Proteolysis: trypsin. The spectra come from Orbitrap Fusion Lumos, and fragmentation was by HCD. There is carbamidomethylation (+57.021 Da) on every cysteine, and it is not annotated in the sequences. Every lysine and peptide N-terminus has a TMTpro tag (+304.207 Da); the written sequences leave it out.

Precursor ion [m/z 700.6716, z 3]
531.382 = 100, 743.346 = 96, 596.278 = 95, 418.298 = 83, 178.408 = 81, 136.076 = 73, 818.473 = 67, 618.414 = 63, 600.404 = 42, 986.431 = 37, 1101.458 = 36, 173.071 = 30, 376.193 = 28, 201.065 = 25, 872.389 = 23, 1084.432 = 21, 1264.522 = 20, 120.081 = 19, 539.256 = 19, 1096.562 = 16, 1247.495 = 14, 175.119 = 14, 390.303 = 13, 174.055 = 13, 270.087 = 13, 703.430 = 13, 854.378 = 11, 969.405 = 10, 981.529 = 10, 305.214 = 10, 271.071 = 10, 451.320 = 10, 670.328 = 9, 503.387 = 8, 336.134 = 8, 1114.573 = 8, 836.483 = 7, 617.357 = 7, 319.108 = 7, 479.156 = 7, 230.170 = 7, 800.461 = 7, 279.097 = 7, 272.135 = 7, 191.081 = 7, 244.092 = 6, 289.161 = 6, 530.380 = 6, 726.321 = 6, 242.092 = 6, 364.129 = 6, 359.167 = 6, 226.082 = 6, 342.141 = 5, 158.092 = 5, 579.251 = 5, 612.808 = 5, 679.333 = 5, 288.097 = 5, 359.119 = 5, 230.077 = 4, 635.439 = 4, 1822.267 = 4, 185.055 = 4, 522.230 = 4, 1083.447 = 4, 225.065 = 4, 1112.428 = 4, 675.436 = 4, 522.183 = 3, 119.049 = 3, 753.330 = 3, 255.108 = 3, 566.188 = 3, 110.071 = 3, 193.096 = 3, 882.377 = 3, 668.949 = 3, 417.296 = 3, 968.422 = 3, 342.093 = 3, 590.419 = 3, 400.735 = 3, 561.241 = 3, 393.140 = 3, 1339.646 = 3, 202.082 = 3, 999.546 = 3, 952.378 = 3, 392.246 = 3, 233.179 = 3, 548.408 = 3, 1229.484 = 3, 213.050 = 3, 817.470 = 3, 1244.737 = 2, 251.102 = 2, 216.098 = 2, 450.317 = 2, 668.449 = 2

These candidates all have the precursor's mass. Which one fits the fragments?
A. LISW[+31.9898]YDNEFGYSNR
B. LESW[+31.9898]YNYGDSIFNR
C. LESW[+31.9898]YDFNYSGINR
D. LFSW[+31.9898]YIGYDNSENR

Answer: A

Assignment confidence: 0.90
Ion assignments: immonium F 120.081, immonium Y 136.076, y1-17 158.092, y1 175.119, int. SN 202.082, int. NE-28 216.098, int. NE-18 226.082, int. DN 230.077, int. NE 244.092, int. YS 251.102, y2-17 272.135, int. YD 279.097, y2 289.161, whole tag 305.214, int. DNE 359.119, y3-17 359.167, y3 376.193, a1 390.303, int. YDN 393.140, b1 418.298, a2 503.387, int. YDNE 522.183, y4-17 522.230, b2 531.382, y4 539.256, y5-17 579.251, a3 590.419, y5 596.278, b3-18 600.404, b3 618.414, y6-17 726.321, y6 743.346, b4-18 818.473, b4 836.483, y7-18 854.378, y7 872.389, y8-18 968.422, y8-17 969.405, b5-18 981.529, y8 986.431, b5 999.546, y9-18 1083.447, y9-17 1084.432, b6-18 1096.562, y9 1101.458, b6 1114.573, y10-17 1247.495, y10 1264.522, b8-18 1339.646